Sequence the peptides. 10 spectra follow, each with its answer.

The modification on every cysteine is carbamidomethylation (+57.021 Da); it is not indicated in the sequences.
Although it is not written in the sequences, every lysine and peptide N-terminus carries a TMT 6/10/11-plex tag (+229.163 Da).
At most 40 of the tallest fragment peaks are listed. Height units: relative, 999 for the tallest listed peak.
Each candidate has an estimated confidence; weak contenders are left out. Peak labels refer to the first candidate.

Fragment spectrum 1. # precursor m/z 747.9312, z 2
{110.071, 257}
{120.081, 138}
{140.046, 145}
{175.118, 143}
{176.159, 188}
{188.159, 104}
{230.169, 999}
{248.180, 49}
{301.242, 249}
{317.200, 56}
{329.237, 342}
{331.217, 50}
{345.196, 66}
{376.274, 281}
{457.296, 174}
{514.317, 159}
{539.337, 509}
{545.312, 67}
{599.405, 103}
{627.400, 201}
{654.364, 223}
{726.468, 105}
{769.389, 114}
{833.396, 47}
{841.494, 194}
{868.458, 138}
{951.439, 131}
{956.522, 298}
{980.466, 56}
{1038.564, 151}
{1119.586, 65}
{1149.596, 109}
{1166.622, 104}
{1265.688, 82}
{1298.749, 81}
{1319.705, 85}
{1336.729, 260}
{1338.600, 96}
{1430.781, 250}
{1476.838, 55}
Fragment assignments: 376.274 is y1 +K | 539.337 is y2 +Y | 654.364 is y3 +D | 769.389 is y4 +D | 868.458 is y5 +V | 1038.564 is y7 +GI | 1166.622 is y8 +Q | 329.237 is b1 +V | 457.296 is b2 +Q | 514.317 is b3 +G | 627.400 is b4 +I | 726.468 is b5 +V | 841.494 is b6 +D | 956.522 is b7 +D | 1119.586 is b8 +Y | 1149.596 is y8-NH3 | 301.242 is a1 | 599.405 is a4 | 230.169 is cleaved tag
Peptide: VQGIVDDYK - 0.99
Calculated monoisotopic mass: 1493.8495 Da; Bond coverage: 8 of 8; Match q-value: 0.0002; Organism: Nematostella vectensis

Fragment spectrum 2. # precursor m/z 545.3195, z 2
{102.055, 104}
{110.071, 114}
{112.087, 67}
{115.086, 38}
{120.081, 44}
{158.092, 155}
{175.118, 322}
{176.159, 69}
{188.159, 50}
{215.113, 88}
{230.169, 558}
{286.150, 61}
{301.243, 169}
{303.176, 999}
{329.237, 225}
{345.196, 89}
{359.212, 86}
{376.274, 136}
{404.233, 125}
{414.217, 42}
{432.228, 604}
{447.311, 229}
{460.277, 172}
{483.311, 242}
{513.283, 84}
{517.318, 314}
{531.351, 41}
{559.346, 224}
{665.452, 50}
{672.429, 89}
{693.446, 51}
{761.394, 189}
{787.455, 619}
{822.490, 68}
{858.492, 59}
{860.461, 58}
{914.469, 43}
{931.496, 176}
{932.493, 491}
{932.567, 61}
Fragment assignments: 175.118 is y1 +R | 303.176 is y3 +AG | 761.394 is y7 | 329.237 is b1 +V | 460.277 is b2 +M | 559.346 is b3 +V | 672.429 is b4 +L | 787.455 is b5 +D | 858.492 is b6 +A | 158.092 is y1-NH3 | 215.113 is y2-NH3 | 286.150 is y3-NH3 | 301.243 is a1 | 531.351 is a3 | 112.087 is imm(R-NH3) | 230.169 is cleaved tag
Peptide: VMVLDAGR - 0.99
Calculated monoisotopic mass: 1088.6215 Da; Bond coverage: 7 of 7; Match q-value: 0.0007

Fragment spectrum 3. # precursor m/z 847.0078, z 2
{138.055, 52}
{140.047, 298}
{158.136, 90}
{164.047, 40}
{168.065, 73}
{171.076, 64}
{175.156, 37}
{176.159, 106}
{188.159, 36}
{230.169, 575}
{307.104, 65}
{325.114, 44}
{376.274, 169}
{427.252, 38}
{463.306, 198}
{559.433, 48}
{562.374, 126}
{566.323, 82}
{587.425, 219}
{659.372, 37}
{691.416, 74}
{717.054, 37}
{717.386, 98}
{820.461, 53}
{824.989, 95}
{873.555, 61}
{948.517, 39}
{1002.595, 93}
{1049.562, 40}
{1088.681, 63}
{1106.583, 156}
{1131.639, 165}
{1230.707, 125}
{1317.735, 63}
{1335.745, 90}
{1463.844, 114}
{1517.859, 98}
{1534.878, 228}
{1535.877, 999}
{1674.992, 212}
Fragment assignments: 376.274 is y1 +K | 463.306 is y2 +S | 562.374 is y3 +V | 691.416 is y4 +E | 820.461 is y5 +E | 948.517 is y6 +Q | 1049.562 is y7 +T | 1106.583 is y8 +G | 587.425 is b1 +K | 873.555 is b4 +GTQ | 1002.595 is b5 +E | 1131.639 is b6 +E | 566.323 is b6(2+) | 1230.707 is b7 +V | 1317.735 is b8 +S | 659.372 is b8(2+) | 559.433 is a1 | 230.169 is cleaved tag
Peptide: KGTQEEVSK - 0.99
Calculated monoisotopic mass: 1692.0026 Da; Bond coverage: 8 of 8; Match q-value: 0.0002

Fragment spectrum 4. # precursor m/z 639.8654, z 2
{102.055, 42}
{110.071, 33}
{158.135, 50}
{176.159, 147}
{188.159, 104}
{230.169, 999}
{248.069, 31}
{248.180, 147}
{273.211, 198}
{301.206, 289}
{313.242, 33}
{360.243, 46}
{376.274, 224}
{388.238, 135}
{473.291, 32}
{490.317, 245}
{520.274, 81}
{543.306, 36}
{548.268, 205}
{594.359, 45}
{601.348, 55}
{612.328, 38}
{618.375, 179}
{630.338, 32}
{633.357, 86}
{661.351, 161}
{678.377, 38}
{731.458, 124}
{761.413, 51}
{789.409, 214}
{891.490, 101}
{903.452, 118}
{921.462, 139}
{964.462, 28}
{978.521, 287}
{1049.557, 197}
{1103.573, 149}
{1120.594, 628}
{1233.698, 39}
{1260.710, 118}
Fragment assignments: 376.274 is y1 +K | 490.317 is y2 +N | 618.375 is y3 +Q | 731.458 is y4 +L | 891.490 is y5 +C | 978.521 is y6 +S | 301.206 is b1 +A | 388.238 is b2 +S | 548.268 is b3 +C | 661.351 is b4 +L | 789.409 is b5 +Q | 903.452 is b6 +N | 473.291 is y2-NH3 | 601.348 is y3-NH3 | 273.211 is a1 | 360.243 is a2 | 520.274 is a3 | 633.357 is a4 | 761.413 is a5 | 248.069 is internal SC | 230.169 is cleaved tag
Peptide: ASCLQNK - 0.99
Calculated monoisotopic mass: 1277.7168 Da; Bond coverage: 6 of 6; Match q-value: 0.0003; Organism: Nematostella vectensis

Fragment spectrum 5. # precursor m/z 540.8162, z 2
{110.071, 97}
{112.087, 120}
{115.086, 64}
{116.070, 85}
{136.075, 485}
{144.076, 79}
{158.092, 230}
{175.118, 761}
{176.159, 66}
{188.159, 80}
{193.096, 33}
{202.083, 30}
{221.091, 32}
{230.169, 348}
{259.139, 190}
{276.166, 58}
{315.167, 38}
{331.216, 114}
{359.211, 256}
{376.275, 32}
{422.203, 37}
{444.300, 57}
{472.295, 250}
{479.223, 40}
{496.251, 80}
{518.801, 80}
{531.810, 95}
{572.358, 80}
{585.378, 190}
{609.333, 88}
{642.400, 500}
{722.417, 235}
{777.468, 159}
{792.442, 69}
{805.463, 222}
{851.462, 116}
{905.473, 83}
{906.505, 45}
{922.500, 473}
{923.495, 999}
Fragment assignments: 175.118 is y1 +R | 276.166 is y2 +T | 496.251 is y4 +GY | 609.333 is y5 +L | 722.417 is y6 +L | 359.211 is b1 +E | 472.295 is b2 +L | 585.378 is b3 +L | 642.400 is b4 +G | 805.463 is b5 +Y | 906.505 is b6 +T | 158.092 is y1-NH3 | 259.139 is y2-NH3 | 422.203 is y3-NH3 | 479.223 is y4-NH3 | 331.216 is a1 | 444.300 is a2 | 777.468 is a5 | 531.810 is parent-H2O(2+) | 193.096 is internal GY-CO | 221.091 is internal GY | 112.087 is imm(R-NH3) | 136.075 is imm(Y) | 230.169 is cleaved tag
Peptide: ELLGYTR - 0.99
Calculated monoisotopic mass: 1079.6178 Da; Bond coverage: 6 of 6; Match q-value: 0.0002; Organism: Nematostella vectensis

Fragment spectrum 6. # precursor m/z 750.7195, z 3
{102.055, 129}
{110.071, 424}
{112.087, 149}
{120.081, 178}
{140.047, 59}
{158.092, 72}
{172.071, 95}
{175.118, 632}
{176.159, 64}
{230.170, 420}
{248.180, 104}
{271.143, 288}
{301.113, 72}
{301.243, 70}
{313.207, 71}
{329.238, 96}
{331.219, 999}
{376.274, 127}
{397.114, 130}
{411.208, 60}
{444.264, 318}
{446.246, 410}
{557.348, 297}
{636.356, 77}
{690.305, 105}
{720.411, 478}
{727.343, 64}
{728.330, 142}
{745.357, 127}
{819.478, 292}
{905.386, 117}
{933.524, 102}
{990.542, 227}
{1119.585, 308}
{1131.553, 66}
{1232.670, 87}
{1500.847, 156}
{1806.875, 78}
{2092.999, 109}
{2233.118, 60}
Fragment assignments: 175.118 is y1 +R | 331.219 is y2 +R | 446.246 is y3 +D | 745.357 is y6 +PSD | 905.386 is y7 +C | 1131.553 is y9 +LL | 1806.875 is y15 | 329.238 is b1 +V | 444.264 is b2 +D | 557.348 is b3 +L | 720.411 is b4 +Y | 819.478 is b5 +V | 933.524 is b6 +N | 990.542 is b7 +G | 1119.585 is b8 +E | 1232.670 is b9 +L | 158.092 is y1-NH3 | 313.207 is y2-H2O | 727.343 is y6-H2O | 728.330 is y6-NH3 | 301.243 is a1 | 172.071 is internal NG | 301.113 is internal NGE | 102.055 is imm(E) | 112.087 is imm(R-NH3) | 230.170 is cleaved tag
Peptide: VDLYVNGELLCPSDDRR - 0.99
Calculated monoisotopic mass: 2249.1313 Da; Bond coverage: 14 of 16; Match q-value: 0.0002; Organism: Nematostella vectensis

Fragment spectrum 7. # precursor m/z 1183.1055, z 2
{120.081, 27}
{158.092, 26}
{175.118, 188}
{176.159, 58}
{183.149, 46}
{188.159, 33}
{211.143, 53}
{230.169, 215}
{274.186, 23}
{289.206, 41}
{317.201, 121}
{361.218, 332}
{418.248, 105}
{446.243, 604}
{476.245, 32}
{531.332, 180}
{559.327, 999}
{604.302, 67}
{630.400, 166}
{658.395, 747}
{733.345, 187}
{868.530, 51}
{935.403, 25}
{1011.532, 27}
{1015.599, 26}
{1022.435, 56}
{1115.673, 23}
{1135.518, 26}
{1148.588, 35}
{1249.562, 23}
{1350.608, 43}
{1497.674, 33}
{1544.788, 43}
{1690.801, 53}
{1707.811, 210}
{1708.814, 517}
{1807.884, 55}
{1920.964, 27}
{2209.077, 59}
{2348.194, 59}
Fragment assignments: 175.118 is y1 +R | 274.186 is y2 +V | 361.218 is y3 +S | 476.245 is y4 +D | 604.302 is y5 +Q | 733.345 is y6 +E | 935.403 is y8 +SD | 1022.435 is y9 +S | 1135.518 is y10 +L | 1249.562 is y11 +N | 1350.608 is y12 +T | 1497.674 is y13 +F | 1707.811 is y15 +PL | 317.201 is b1 +S | 446.243 is b2 +E | 559.327 is b3 +L | 658.395 is b4 +V | 868.530 is b6 +PL | 1015.599 is b7 +F | 158.092 is y1-NH3 | 289.206 is a1 | 418.248 is a2 | 531.332 is a3 | 630.400 is a4 | 183.149 is internal PL-CO | 211.143 is internal PL | 120.081 is imm(F) | 230.169 is cleaved tag
Peptide: SELVPLFTNLSSDEQDSVR - 0.99
Calculated monoisotopic mass: 2364.2012 Da; Bond coverage: 16 of 18; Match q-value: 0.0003; Organism: Nematostella vectensis

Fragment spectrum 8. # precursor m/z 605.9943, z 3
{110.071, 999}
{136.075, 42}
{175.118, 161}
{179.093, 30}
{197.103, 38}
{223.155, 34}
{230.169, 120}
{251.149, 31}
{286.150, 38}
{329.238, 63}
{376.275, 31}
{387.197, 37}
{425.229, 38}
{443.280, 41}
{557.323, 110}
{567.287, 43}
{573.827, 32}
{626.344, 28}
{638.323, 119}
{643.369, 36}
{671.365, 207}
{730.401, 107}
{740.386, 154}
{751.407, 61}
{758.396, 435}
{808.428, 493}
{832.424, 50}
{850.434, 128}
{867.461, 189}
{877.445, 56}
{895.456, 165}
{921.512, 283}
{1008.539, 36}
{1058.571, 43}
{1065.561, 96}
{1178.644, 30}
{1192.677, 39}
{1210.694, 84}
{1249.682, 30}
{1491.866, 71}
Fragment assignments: 175.118 is y1 +R | 567.287 is y4 +YTQ | 638.323 is y5 +A | 751.407 is y6 +L | 808.428 is y7 +G | 921.512 is y8 +L | 1058.571 is y9 +H | 329.238 is b1 +V | 443.280 is b2 +N | 557.323 is b3 +N | 671.365 is b4 +N | 758.396 is b5 +S | 895.456 is b6 +H | 1008.539 is b7 +L | 1065.561 is b8 +G | 1178.644 is b9 +L | 1249.682 is b10 +A | 286.150 is y2-NH3 | 387.197 is y3-NH3 | 740.386 is b5-H2O | 877.445 is b6-H2O | 643.369 is a4 | 730.401 is a5 | 867.461 is a6 | 223.155 is internal HL-CO | 251.149 is internal HL | 110.071 is imm(H) | 136.075 is imm(Y) | 230.169 is cleaved tag
Peptide: VNNNSHLGLAYTQR - 0.99
Calculated monoisotopic mass: 1814.9590 Da; Bond coverage: 11 of 13; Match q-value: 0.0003; Organism: Nematostella vectensis

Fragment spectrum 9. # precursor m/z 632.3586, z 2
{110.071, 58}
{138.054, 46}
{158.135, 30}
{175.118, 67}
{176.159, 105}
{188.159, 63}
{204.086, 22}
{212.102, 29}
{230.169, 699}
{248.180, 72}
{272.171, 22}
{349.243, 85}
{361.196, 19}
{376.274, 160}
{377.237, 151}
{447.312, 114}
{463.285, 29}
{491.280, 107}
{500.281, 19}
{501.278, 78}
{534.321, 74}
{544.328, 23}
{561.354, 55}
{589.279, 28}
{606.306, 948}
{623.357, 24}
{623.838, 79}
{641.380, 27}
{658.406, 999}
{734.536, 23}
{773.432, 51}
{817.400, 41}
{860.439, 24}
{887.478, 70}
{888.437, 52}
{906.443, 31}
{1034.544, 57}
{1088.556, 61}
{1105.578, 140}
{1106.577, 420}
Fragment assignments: 376.274 is y1 +K | 447.312 is y2 +A | 561.354 is y3 +N | 658.406 is y4 +P | 773.432 is y5 +D | 887.478 is y6 +N | 377.237 is b1 +F | 491.280 is b2 +N | 606.306 is b3 +D | 817.400 is b5 +PN | 888.437 is b6 +A | 544.328 is y3-NH3 | 641.380 is y4-NH3 | 589.279 is b3-NH3 | 349.243 is a1 | 463.285 is a2 | 860.439 is a6 | 623.357 is parent-H2O(2+) | 623.838 is parent-NH3(2+) | 212.102 is internal PN | 230.169 is cleaved tag
Peptide: FNDPNAK - 0.99
Calculated monoisotopic mass: 1262.7025 Da; Bond coverage: 6 of 6; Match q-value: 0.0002; Organism: Nematostella vectensis

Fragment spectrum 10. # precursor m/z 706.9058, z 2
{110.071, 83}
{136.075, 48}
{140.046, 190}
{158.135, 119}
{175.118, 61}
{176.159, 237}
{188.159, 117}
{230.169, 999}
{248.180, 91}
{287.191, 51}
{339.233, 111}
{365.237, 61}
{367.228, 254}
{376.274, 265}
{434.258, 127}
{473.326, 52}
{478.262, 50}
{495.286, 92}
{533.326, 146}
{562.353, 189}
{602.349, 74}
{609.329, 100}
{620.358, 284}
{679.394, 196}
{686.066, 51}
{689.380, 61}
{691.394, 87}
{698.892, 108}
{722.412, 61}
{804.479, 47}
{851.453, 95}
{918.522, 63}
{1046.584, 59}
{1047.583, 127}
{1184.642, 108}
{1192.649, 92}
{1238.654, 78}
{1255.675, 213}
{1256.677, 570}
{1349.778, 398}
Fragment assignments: 376.274 is y1 +K | 562.353 is y2 +W | 691.394 is y3 +E | 804.479 is y4 +L | 918.522 is y5 +N | 1046.584 is y6 +Q | 367.228 is b1 +H | 495.286 is b2 +Q | 609.329 is b3 +N | 722.412 is b4 +L | 851.453 is b5 +E | 478.262 is b2-NH3 | 339.233 is a1 | 110.071 is imm(H) | 230.169 is cleaved tag
Peptide: HQNLEWK - 0.99
Calculated monoisotopic mass: 1411.7978 Da; Bond coverage: 6 of 6; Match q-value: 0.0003; Organism: Nematostella vectensis

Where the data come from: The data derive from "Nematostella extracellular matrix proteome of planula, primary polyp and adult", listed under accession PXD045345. Sample origin: Nematostella vectensis. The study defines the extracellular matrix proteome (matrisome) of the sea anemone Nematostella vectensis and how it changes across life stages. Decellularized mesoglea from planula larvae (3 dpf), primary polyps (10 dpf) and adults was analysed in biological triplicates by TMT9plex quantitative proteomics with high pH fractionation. Digestion was done with trypsin. Instrument used: Q Exactive.